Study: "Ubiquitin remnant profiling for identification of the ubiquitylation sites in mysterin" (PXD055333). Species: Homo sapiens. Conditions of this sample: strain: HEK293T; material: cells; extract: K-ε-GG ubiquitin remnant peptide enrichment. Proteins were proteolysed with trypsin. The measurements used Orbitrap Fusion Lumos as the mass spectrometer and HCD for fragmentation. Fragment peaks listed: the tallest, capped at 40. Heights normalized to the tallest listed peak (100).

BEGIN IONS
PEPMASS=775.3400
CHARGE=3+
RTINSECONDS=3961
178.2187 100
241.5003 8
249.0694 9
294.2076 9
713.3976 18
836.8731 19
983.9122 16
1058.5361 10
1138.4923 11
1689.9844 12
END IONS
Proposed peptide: DK(+114.04)YMTETWDPSHAPDNFR [about even]
Precursor neutral mass: 2322.998 Da
What each peak is:
836.87  y14++
983.91  y16++
1138.49  y10-NH3+